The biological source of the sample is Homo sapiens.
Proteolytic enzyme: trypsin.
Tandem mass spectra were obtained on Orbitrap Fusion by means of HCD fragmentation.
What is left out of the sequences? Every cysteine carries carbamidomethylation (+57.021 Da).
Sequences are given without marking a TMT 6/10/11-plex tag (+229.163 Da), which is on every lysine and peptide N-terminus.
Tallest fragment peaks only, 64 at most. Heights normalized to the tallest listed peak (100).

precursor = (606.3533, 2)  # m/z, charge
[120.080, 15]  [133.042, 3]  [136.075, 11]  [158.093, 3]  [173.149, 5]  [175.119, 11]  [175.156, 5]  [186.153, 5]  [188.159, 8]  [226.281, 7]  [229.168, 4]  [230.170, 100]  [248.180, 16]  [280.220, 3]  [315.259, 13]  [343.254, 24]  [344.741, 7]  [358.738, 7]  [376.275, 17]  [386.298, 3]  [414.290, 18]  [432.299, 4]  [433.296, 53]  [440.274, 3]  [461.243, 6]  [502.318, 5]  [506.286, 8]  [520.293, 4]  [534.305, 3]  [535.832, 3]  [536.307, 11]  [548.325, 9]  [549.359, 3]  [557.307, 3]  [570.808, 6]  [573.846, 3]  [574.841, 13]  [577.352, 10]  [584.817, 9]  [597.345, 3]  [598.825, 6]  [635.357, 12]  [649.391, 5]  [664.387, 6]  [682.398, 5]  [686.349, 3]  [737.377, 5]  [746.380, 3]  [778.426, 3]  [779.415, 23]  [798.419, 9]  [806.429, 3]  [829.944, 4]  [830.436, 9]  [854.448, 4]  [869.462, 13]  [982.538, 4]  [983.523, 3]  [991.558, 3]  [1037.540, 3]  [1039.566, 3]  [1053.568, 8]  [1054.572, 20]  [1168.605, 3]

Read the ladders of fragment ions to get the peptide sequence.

A neutral mass of 1210.692 Da follows from the precursor at m/z 606.3533 with charge 2+.

y ions in order from the C-terminus, measured from water plus a proton (19.018):
y1 376.275: +357.257 = K(+229.16)
y2 433.296: +57.021 = G
y3 548.325: +115.029 = tentatively D
y4 635.357: +87.032 = S
y5 798.419: +163.062 = Y
y6 869.462: +71.043 = A
The gap from the last y ion to the whole peptide (MH+) is 342.24, which corresponds to L/I with the terminal +229.16

For the b series, read from the N-terminus and start from a proton (1.007):
b1 343.254: +342.247 = L/I with the terminal +229.16
b2 414.290: +71.036 = A
b3 577.352: +163.062 = Y
b4 664.387: +87.035 = S
b5 779.415: +115.028 = tentatively D
From the last b ion to the whole peptide (MH+, less water): 414.27 = a mass that would fit G + K(+229.16)

Combined: LAYS[115.028]GK. These steps give only the mass of each gap. L = Leu or Ile.

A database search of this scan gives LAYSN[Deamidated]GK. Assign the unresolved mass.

115.028: N[Deamidated], 115.027 by calculation
The whole peptide comes to 1210.696 Da, against 1210.692 measured.

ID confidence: 99%
Assigned peaks:
  230.170 whole tag
  433.296 y2
  343.254 b1
  779.415 b5
  414.290 b2
  376.275 y1
  315.259 a1
  869.462 y6
  635.357 y4
  136.075 immonium Y
  577.352 b3
  548.325 y3
  798.419 y5
  664.387 b4
  549.359 a3
  386.298 a2
  597.345 parent-H2O(2+)